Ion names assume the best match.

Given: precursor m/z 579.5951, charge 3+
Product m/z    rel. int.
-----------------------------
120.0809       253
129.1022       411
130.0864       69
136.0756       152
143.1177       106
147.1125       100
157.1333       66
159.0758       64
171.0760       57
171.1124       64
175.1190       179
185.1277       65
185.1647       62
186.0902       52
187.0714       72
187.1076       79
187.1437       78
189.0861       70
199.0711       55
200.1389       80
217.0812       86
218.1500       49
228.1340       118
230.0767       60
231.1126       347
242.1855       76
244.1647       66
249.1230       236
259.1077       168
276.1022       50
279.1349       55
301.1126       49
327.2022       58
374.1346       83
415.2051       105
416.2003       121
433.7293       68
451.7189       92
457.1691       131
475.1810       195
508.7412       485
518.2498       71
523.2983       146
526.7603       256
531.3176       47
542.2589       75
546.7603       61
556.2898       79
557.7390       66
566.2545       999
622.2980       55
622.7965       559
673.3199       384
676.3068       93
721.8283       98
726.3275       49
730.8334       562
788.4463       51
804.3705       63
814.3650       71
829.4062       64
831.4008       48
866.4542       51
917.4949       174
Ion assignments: y1 +R = 175.1190 | y6 = 831.4008 | y6++ = 416.2003 | y7++ +A = 451.7189 | y8++ +N = 508.7412 | y9++ +D = 566.2545 | y10++ +I = 622.7965 | y11++ +T = 673.3199 | y12++ +D = 730.8334 | y13++ +F = 804.3705 | y6-NH3 = 814.3650 | y9-NH3++ = 557.7390 | y12-H2O++ = 721.8283 | b2-H2O = 259.1077 | b3-H2O = 374.1346 | b4-H2O = 475.1810 | a2 = 249.1230 | int. DT-CO = 189.0861 | int. DT-H2O = 199.0711 | int. DT = 217.0812 | int. DN = 230.0767 | int. DNA = 301.1126 | imm F = 120.0809
Proposed peptide: EFDTIDNAP(ox)EERER [likely]
Observed mass: 1735.763 Da

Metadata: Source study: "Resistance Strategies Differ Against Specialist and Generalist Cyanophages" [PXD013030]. Conditions of this sample: organism: Synechococcus; treatment: cyanophage infection. Digestion: trypsin. The instrument in this experiment was Q Exactive; ions were fragmented by HCD.